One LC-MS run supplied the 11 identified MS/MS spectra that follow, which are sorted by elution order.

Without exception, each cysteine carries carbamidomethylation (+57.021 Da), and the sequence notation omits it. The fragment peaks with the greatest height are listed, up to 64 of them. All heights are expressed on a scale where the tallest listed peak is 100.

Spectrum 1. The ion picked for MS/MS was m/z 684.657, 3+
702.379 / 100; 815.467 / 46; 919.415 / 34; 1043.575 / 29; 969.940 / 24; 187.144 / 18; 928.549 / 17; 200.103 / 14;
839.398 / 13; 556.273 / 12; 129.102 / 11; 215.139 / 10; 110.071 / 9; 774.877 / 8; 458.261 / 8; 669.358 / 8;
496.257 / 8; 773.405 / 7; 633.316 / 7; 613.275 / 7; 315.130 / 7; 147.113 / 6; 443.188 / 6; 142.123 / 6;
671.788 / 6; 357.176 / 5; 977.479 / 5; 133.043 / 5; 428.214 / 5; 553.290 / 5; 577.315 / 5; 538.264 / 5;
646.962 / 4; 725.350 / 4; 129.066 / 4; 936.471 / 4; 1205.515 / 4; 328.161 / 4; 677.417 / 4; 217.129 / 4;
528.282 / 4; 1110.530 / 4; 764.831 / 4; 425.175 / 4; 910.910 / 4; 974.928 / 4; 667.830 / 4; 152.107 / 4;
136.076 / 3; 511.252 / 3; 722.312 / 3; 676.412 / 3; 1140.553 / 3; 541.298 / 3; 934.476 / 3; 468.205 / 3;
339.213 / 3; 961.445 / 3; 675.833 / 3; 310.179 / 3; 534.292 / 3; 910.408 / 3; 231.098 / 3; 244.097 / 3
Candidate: LTCEVDREDTTVHWYK (prob. 0.99)
Mods: only the fixed ones
Intensity explained: 33%
Protein's organism: Mus musculus
Fragment assignments:
m/z 110.071: immonium H
m/z 129.102: y1-H2O
m/z 133.043: immonium C(cam)
m/z 136.076: immonium Y
m/z 147.113: y1
m/z 187.144: a2
m/z 215.139: b2
m/z 310.179: y2
m/z 496.257: y3
m/z 613.275: y14+++
m/z 633.316: y4
m/z 646.962: y15+++
m/z 667.830: y10++
m/z 725.350: y11++
m/z 774.877: y12++
m/z 839.398: y13++
m/z 910.408: y14-H2O++
m/z 910.910: y14-NH3++
m/z 919.415: y14++
m/z 934.476: y7
m/z 969.940: y15++

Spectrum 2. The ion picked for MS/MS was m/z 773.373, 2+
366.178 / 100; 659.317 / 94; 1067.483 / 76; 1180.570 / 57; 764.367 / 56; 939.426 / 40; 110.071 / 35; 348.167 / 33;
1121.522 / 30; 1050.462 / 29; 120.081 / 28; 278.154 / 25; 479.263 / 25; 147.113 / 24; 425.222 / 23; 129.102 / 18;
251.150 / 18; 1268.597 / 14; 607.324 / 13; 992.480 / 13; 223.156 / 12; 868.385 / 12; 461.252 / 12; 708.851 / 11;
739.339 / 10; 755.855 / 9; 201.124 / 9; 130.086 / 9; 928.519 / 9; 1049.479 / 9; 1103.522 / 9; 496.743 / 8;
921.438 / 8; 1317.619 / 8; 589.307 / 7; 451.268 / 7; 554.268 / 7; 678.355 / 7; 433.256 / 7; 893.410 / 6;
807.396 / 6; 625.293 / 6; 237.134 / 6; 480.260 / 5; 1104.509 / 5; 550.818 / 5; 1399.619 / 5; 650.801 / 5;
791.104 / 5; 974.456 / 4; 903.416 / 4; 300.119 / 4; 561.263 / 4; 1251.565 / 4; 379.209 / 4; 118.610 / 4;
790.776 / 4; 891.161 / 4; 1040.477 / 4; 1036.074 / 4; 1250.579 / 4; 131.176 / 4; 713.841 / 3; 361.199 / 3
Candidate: EVHIQAENAEFMK (prob. 0.99)
Mods: none
Intensity explained: 91%
Protein's organism: Mus musculus
Fragment assignments:
m/z 110.071: immonium H
m/z 120.081: immonium F
m/z 129.102: y1-H2O
m/z 130.086: y1-NH3
m/z 147.113: y1
m/z 201.124: a2
m/z 223.156: internal-HI-CO
m/z 237.134: internal-VH
m/z 251.150: internal-HI
m/z 278.154: y2
m/z 348.167: b3-H2O
m/z 366.178: b3
m/z 379.209: internal-HIQ
m/z 425.222: y3
m/z 451.268: a4
m/z 461.252: b4-H2O
m/z 479.263: b4
m/z 496.743: b9++
m/z 554.268: y4
m/z 561.263: b10++
m/z 589.307: b5-H2O
m/z 607.324: b5
m/z 650.801: y11-NH3++
m/z 659.317: y11++
m/z 678.355: b6
m/z 708.851: y12++
m/z 739.339: y6
m/z 764.367: p-H2O++
m/z 807.396: b7
m/z 868.385: y7
m/z 921.438: b8
m/z 939.426: y8
m/z 992.480: b9
m/z 1049.479: y9-H2O
m/z 1050.462: y9-NH3
m/z 1067.483: y9
m/z 1103.522: b10-H2O
m/z 1104.509: b10-NH3
m/z 1121.522: b10
m/z 1180.570: y10
m/z 1250.579: b11-H2O
m/z 1251.565: b11-NH3
m/z 1268.597: b11
m/z 1317.619: y11
m/z 1399.619: b12

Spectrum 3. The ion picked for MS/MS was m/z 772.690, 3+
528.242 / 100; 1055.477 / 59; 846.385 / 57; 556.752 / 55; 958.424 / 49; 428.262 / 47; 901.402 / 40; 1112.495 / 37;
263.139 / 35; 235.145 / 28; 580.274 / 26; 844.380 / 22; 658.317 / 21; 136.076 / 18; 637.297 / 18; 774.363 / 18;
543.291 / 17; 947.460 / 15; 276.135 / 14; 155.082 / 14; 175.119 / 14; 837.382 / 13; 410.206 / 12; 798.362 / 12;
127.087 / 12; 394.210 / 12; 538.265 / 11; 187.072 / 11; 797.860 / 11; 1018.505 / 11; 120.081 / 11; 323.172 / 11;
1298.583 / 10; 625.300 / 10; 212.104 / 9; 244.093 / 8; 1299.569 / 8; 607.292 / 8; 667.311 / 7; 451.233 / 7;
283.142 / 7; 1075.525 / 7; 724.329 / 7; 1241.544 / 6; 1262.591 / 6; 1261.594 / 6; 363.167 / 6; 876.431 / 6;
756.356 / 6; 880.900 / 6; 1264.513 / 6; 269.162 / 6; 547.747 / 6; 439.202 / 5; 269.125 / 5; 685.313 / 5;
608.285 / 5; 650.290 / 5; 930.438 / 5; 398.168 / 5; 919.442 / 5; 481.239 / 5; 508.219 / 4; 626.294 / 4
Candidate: VYFQSPPGAAGEGPGGADDDGPVR (prob. 0.99)
Mods: none
Intensity explained: 86%
Protein's organism: Mus musculus
Fragment assignments:
m/z 120.081: immonium F
m/z 127.087: internal-PG-CO
m/z 136.076: immonium Y
m/z 155.082: internal-PG
m/z 175.119: y1
m/z 187.072: internal-GE
m/z 212.104: internal-GPG
m/z 235.145: a2
m/z 244.093: internal-GEG
m/z 263.139: b2
m/z 269.125: internal-GPGG
m/z 276.135: internal-FQ
m/z 283.142: internal-PGGA
m/z 323.172: internal-PPGA
m/z 363.167: internal-FQS
m/z 394.210: internal-PPGAA
m/z 398.168: internal-PGGAD
m/z 410.206: b3
m/z 428.262: y4
m/z 451.233: internal-PPGAAG
m/z 528.242: y11++
m/z 538.265: b4
m/z 543.291: y5
m/z 547.747: y12-H2O++
m/z 556.752: y12++
m/z 607.292: b5-H2O
m/z 625.300: b5
m/z 658.317: y6
m/z 685.313: y22+++
m/z 797.860: y18++
m/z 798.362: y18++ 13C
m/z 837.382: y19-H2O++
m/z 844.380: y8
m/z 846.385: y19++
m/z 876.431: b8
m/z 880.900: y20-H2O++
m/z 901.402: y9
m/z 930.438: b9-NH3
m/z 947.460: b9
m/z 958.424: y10
m/z 1018.505: b10
m/z 1055.477: y11
m/z 1075.525: b11
m/z 1112.495: y12
m/z 1241.544: y13
m/z 1261.594: b13
m/z 1262.591: b13 13C

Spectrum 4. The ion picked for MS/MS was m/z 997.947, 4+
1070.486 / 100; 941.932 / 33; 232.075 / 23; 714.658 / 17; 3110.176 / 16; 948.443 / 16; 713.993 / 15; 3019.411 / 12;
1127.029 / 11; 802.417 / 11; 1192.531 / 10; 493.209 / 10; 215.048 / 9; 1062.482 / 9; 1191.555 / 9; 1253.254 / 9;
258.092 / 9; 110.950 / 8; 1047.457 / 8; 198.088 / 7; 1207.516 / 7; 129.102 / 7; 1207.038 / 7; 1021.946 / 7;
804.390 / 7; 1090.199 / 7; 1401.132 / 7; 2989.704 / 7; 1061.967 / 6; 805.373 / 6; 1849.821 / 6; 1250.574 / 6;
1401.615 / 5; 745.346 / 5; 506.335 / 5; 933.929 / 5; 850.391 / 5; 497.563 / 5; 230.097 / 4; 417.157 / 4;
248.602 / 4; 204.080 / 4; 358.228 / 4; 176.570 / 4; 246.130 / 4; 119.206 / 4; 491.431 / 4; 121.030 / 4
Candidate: ACGQGTFKPQIGDESCLPCPANSHSNNIGSPVCLCR (prob. 0.90)
Mods: only the fixed ones
Intensity explained: 62%
Protein's organism: Mus musculus
Fragment assignments:
m/z 204.080: a2
m/z 230.097: internal-PC-CO
m/z 232.075: b2
m/z 258.092: internal-PC
m/z 417.157: b4
m/z 713.993: y19+++
m/z 745.346: b14++
m/z 804.390: y6
m/z 850.391: b8
m/z 941.932: y17++
m/z 948.443: y8
m/z 1021.946: y18++
m/z 1061.967: y19-NH3++
m/z 1062.482: b30+++
m/z 1070.486: y19++
m/z 1127.029: y20++
m/z 1191.555: y32+++
m/z 1207.038: y21++
m/z 1250.574: y22++
m/z 1253.254: y34+++
m/z 1401.132: y25++
m/z 1849.821: b17

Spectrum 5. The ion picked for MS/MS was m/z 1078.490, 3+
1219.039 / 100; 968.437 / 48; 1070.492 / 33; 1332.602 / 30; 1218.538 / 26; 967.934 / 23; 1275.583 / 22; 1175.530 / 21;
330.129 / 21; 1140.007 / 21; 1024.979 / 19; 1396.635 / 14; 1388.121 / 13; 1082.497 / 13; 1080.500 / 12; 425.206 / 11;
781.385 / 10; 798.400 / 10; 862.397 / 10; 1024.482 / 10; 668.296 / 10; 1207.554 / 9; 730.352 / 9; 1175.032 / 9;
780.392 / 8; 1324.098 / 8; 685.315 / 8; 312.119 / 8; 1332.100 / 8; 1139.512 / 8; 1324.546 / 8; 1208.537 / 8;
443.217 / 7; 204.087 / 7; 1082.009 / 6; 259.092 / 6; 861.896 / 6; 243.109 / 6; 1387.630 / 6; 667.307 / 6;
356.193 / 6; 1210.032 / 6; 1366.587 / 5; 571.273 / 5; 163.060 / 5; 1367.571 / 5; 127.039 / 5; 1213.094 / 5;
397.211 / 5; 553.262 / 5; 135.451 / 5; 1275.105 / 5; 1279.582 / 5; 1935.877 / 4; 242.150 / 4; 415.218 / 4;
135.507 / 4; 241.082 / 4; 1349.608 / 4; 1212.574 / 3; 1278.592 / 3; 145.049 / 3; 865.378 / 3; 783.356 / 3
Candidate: EEALQNISADDLPDSASQAAHPQDSAFSYR (prob. 0.99)
Mods: none
Intensity explained: 66%
Protein's organism: Mus musculus
Fragment assignments:
m/z 241.082: b2-H2O
m/z 242.150: internal-LQ
m/z 243.109: internal-QN
m/z 259.092: b2
m/z 312.119: b3-H2O
m/z 330.129: b3
m/z 356.193: internal-LQN
m/z 415.218: a4
m/z 425.206: y3
m/z 443.217: b4
m/z 553.262: b5-H2O
m/z 571.273: b5
m/z 667.307: b6-H2O
m/z 668.296: b6-NH3
m/z 685.315: b6
m/z 730.352: y6
m/z 780.392: b7-H2O
m/z 781.385: b7-NH3
m/z 798.400: b7
m/z 861.896: y16++
m/z 862.397: y16++ 13C
m/z 967.934: y18++
m/z 968.437: y18++ 13C
m/z 1024.482: y19++
m/z 1024.979: y19++ 13C
m/z 1070.492: y9
m/z 1082.009: y20++
m/z 1082.497: b21++
m/z 1139.512: y21++
m/z 1140.007: y21++ 13C
m/z 1175.032: y22++
m/z 1175.530: y22++ 13C
m/z 1207.554: y10
m/z 1210.032: y23-NH3++
m/z 1218.538: y23++
m/z 1278.592: y11
m/z 1332.100: y25++
m/z 1332.602: y12-NH3
m/z 1349.608: y12
m/z 1387.630: y26-NH3++
m/z 1388.121: y26-NH3++ 13C

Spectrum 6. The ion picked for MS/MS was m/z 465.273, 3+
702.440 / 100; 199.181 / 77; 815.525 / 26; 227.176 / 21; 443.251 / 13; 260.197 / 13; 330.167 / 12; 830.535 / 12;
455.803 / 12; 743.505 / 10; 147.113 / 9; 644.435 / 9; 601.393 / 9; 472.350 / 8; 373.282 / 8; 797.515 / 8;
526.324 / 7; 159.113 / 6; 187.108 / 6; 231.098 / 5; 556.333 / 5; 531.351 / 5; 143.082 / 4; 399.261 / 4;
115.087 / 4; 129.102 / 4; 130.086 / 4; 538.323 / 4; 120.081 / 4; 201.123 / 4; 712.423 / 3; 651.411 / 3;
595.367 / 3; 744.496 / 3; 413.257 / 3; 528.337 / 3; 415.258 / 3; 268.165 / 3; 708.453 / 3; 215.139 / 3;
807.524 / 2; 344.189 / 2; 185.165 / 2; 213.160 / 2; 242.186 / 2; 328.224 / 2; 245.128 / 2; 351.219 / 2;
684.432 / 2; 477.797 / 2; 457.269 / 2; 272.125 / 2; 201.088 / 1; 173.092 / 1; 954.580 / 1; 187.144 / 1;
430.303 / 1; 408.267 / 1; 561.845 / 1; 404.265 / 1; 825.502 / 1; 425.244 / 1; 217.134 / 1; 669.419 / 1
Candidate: AAEAPFVIHAVIR (prob. 0.90)
Mods: none
Intensity explained: 7%
Protein's organism: Mus musculus
Fragment assignments:
m/z 115.087: a2
m/z 120.081: immonium F
m/z 143.082: b2
m/z 272.125: b3
m/z 404.265: y7++
m/z 477.797: y8++
m/z 526.324: y9++
m/z 561.845: y10++
m/z 595.367: y5
m/z 708.453: y6
m/z 807.524: y7
m/z 954.580: y8
Likely also present: LLTEVILK [z=2] - y1 147.113, b2 227.176, y2 260.197, b3 328.224, y3 373.282, b4 457.269, y4 472.350, b5 556.333, y5 601.393, b6 669.419, y6 702.440, y7 815.525

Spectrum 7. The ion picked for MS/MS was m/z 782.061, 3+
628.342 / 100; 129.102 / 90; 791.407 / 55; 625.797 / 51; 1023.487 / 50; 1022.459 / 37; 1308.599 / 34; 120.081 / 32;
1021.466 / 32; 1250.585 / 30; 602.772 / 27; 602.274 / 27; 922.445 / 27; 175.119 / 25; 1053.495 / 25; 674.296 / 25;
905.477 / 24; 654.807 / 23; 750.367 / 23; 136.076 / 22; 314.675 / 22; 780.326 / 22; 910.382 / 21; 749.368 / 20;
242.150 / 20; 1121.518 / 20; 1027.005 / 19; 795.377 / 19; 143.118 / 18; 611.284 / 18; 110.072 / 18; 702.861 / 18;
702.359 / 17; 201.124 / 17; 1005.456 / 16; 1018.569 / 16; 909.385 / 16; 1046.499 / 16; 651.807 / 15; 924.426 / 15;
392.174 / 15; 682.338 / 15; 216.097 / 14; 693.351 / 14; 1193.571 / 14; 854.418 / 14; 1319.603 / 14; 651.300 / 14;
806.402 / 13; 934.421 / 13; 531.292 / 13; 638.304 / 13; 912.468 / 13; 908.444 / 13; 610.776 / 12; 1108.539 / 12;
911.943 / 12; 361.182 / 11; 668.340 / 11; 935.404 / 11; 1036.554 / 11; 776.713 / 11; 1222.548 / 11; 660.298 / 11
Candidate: KYVMSWIKPGMTMIEICEK (prob. 0.90)
Mods: only the fixed ones
Intensity explained: 30%
Protein's organism: Mus musculus
Fragment assignments:
m/z 129.102: y1-H2O
m/z 136.076: immonium Y
m/z 654.807: y11++
m/z 660.298: y5-H2O
m/z 702.861: b12-H2O++
m/z 791.407: y6
m/z 795.377: b6
m/z 911.943: y15++
m/z 922.445: y7
m/z 1005.456: y8-H2O
m/z 1018.569: b8-H2O
m/z 1023.487: y8
m/z 1027.005: y17++
m/z 1036.554: b8
m/z 1108.539: y18++
m/z 1308.599: y11

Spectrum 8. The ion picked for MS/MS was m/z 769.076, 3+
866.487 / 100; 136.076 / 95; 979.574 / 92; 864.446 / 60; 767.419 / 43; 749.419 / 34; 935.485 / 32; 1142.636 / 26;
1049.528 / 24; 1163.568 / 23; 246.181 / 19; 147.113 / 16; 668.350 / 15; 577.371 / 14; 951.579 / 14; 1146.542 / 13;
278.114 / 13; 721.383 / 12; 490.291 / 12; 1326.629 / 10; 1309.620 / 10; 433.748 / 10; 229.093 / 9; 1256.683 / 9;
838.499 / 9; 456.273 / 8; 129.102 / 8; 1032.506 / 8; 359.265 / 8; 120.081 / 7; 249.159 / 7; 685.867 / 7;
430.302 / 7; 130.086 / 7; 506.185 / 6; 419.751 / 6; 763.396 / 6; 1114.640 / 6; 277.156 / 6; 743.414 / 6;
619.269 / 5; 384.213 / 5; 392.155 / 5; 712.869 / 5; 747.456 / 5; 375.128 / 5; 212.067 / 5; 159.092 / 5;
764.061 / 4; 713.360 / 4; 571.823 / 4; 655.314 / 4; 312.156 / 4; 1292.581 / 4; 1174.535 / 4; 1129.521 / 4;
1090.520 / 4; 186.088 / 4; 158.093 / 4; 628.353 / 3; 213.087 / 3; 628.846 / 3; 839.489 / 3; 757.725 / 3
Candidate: IWRPDVVLYNNADGDFAIVK (prob. 0.99)
Mods: none
Intensity explained: 91%
Protein's organism: Mus musculus
Fragment assignments:
m/z 120.081: immonium F
m/z 129.102: y1-H2O
m/z 130.086: y1-NH3
m/z 136.076: immonium Y
m/z 147.113: y1
m/z 158.093: internal-NA-CO
m/z 159.092: immonium W
m/z 186.088: internal-NA
m/z 213.087: internal-PD
m/z 229.093: internal-NN
m/z 246.181: y2
m/z 249.159: internal-LY-CO
m/z 277.156: internal-LY
m/z 278.114: internal-YN
m/z 312.156: internal-PDV
m/z 359.265: y3
m/z 384.213: b6++
m/z 392.155: internal-YNN
m/z 430.302: y4
m/z 433.748: b7++
m/z 456.273: b3
m/z 490.291: b8++
m/z 571.823: b9++
m/z 577.371: y5
m/z 628.846: b10++
m/z 668.350: b5
m/z 685.867: b11++
m/z 712.869: b12-NH3++
m/z 721.383: b12++
m/z 749.419: y7
m/z 763.396: p-NH3+++
m/z 767.419: b6
m/z 838.499: a7
m/z 864.446: y8
m/z 866.487: b7
m/z 935.485: y9
m/z 951.579: a8
m/z 979.574: b8
m/z 1032.506: y10-NH3
m/z 1049.528: y10
m/z 1114.640: a9
m/z 1142.636: b9
m/z 1146.542: y11-NH3
m/z 1163.568: y11
m/z 1256.683: b10
m/z 1326.629: y12

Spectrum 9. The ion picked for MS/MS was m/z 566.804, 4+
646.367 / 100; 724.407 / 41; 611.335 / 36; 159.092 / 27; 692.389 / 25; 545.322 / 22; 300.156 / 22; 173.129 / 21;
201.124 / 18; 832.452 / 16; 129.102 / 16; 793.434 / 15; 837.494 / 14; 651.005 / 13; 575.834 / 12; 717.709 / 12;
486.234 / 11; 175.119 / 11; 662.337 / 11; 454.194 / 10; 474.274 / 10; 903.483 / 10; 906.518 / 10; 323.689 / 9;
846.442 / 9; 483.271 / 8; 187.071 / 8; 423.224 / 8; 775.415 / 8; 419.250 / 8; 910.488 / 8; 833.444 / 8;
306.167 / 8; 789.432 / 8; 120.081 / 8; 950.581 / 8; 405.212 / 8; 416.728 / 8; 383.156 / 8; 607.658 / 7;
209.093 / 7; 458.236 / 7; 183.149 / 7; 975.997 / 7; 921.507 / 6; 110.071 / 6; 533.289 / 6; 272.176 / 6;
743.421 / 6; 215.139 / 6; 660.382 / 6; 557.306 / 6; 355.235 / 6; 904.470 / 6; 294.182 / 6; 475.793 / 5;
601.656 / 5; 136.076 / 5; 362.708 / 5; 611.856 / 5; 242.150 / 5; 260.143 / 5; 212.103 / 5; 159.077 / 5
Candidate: LSIMKDEPEAAELILHDALR (prob. 0.99)
Mods: none
Intensity explained: 37%
Protein's organism: Mus musculus
Fragment assignments:
m/z 110.071: immonium H
m/z 173.129: a2
m/z 175.119: y1
m/z 201.124: b2
m/z 300.156: internal-DAL
m/z 306.167: y5++
m/z 362.708: y6++
m/z 419.250: y7++
m/z 474.274: y4
m/z 475.793: y8++
m/z 483.271: y13+++
m/z 575.834: y10++
m/z 611.335: y5
m/z 651.005: y17+++
m/z 717.709: y19+++
m/z 724.407: y6
m/z 837.494: y7
m/z 846.442: y15++
m/z 910.488: y16++
m/z 950.581: y8
m/z 975.997: y17++

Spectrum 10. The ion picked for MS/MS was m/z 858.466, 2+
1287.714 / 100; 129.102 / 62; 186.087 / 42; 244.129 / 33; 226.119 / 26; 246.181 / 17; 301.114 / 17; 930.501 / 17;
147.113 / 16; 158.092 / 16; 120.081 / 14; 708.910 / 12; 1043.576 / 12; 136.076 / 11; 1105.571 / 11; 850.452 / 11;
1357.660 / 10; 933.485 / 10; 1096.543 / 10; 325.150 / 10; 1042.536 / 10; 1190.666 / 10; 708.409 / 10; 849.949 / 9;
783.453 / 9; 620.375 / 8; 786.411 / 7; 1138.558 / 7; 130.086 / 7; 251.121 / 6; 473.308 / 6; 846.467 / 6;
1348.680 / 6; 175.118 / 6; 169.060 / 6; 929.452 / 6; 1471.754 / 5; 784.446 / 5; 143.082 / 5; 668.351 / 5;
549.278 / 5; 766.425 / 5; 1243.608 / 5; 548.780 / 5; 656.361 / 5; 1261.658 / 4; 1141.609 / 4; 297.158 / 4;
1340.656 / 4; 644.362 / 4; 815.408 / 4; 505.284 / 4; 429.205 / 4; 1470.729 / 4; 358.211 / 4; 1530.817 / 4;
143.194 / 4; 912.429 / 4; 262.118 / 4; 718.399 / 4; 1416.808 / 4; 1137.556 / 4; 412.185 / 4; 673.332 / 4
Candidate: NADKPFLFYFNIVK (prob. 0.99)
Mods: none
Intensity explained: 75%
Protein's organism: Mus musculus
Fragment assignments:
m/z 120.081: immonium F
m/z 129.102: y1-H2O
m/z 130.086: y1-NH3
m/z 136.076: immonium Y
m/z 147.113: y1
m/z 158.092: a2
m/z 169.060: b2-NH3
m/z 186.087: b2
m/z 244.129: internal-DK
m/z 246.181: y2
m/z 262.118: internal-FN
m/z 301.114: b3
m/z 358.211: internal-PFL
m/z 412.185: b4-NH3
m/z 429.205: b4
m/z 473.308: y4
m/z 505.284: internal-PFLF
m/z 548.780: b9++
m/z 549.278: b9++ 13C
m/z 620.375: y5
m/z 644.362: y10++
m/z 673.332: b6
m/z 708.409: y11++
m/z 708.910: y11++ 13C
m/z 766.425: y6-NH3
m/z 786.411: b7
m/z 815.408: internal-PFLFYF
m/z 849.949: p-NH3++
m/z 850.452: p-NH3++ 13C
m/z 930.501: y7
m/z 933.485: b8
m/z 1096.543: b9
m/z 1190.666: y9
m/z 1243.608: b10
m/z 1287.714: y10
m/z 1357.660: b11
m/z 1470.729: b12
m/z 1530.817: y12

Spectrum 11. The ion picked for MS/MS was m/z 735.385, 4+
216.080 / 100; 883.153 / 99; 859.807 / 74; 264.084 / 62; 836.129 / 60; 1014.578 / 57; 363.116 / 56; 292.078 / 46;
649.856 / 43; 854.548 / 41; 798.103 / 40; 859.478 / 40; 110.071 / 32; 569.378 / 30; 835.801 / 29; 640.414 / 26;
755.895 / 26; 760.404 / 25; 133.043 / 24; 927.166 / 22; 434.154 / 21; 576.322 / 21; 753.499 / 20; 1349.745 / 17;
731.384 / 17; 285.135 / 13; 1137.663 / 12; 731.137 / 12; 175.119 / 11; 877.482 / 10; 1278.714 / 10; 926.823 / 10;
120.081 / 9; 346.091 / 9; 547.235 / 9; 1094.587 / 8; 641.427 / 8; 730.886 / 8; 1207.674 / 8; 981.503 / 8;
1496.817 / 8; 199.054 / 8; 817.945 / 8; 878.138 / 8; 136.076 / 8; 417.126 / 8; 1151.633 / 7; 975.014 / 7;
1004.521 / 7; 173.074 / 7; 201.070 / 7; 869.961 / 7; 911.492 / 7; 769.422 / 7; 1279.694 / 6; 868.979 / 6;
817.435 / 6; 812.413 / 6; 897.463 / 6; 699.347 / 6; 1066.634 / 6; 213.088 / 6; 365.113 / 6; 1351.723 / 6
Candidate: CMAALISSRPDLLPDFHCTLAPALIR (prob. 0.99)
Mods: only the fixed ones
Intensity explained: 76%
Protein's organism: Mus musculus
Fragment assignments:
m/z 110.071: immonium H
m/z 120.081: immonium F
m/z 133.043: a1
m/z 175.119: y1
m/z 213.088: internal-PD
m/z 264.084: a2
m/z 285.135: internal-FH
m/z 292.078: b2
m/z 363.116: b3
m/z 434.154: b4
m/z 547.235: b5
m/z 569.378: y5
m/z 576.322: y10++
m/z 640.414: y6
m/z 649.856: y11++
m/z 730.886: p-H2O++++
m/z 731.137: p-H2O++++ 13C
m/z 731.384: p-H2O++++ 13C2
m/z 753.499: y7
m/z 755.895: y13++
m/z 760.404: y20+++
m/z 798.103: y21+++
m/z 835.801: y22+++
m/z 836.129: y22+++ 13C
m/z 854.548: y8
m/z 859.478: y23+++
m/z 859.807: y23+++ 13C
m/z 868.979: y15++
m/z 883.153: y24+++
m/z 926.823: y25+++
m/z 927.166: y25+++ 13C
m/z 975.014: y17++
m/z 1014.578: y9
m/z 1151.633: y10
m/z 1279.694: y23-H2O++

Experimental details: Taxonomy: Mus musculus. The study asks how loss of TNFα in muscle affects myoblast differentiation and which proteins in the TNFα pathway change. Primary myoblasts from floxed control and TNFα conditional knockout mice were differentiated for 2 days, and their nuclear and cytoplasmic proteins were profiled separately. Experimental condition: material: primary myoblasts; genotype: floxed control (Tnf flox); time: 2 days differentiation; extract: cytoplasmic protein fraction. The digesting enzyme was trypsin. Acquisition details: instrument Orbitrap Exploris 480, fragmentation HCD.